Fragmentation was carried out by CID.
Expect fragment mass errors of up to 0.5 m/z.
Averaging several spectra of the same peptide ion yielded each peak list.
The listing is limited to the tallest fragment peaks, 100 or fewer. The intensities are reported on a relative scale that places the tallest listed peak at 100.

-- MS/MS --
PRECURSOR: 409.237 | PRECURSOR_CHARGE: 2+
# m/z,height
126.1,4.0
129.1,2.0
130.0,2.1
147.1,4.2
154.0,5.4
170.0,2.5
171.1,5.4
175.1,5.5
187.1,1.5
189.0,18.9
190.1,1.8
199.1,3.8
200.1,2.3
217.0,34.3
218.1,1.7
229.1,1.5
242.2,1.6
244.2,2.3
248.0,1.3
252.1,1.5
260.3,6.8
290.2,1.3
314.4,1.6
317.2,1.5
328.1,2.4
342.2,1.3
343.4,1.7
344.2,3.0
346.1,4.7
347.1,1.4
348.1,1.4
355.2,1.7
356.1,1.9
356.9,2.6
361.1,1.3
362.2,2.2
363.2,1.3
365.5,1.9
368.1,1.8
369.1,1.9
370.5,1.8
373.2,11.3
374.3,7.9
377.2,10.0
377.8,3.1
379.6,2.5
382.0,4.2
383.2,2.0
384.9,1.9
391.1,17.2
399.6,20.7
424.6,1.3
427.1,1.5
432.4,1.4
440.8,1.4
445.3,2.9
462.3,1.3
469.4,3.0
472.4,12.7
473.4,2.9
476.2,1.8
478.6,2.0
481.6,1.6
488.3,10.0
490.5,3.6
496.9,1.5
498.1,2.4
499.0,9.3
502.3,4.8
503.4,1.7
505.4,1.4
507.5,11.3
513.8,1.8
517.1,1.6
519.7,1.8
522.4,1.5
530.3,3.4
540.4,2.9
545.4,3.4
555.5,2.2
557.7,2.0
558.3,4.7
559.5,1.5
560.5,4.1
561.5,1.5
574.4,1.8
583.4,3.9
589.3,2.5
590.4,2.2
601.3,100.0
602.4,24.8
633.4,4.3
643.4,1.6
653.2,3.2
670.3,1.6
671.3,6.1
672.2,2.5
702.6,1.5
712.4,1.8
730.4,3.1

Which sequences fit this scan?
SEEVLLK [0.99]

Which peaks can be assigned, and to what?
{"y(1) +K": 147.1, "y(2) +L": 260.3, "y(3) +L": 373.2, "y(4) +V": 472.4, "y(5) +E": 601.3, "y(6) +E": 730.4, "b(2) +SE": 217.0, "b(3) +E": 346.1, "b(4) +V": 445.3, "b(5) +L": 558.3, "b(6) +L": 671.3, "y(1)-H2O": 129.1, "y(5)-H2O": 583.4, "b(2)-H2O": 199.1, "b(3)-H2O": 328.1, "a(2)": 189.0, "y(4) 13C": 473.4, "y(5) 13C": 602.4, "b(6) 13C": 672.2}

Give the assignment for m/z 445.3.
The peak at m/z 445.3 is the ion b(4), which here means the first 4 residues (SEEV), charge 1+.

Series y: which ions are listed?
y1, y2, y3, y4, y5 and y6.

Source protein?
Protein arginine N-methyltransferase skb1 (skb1, P78963), residues 90 to 96.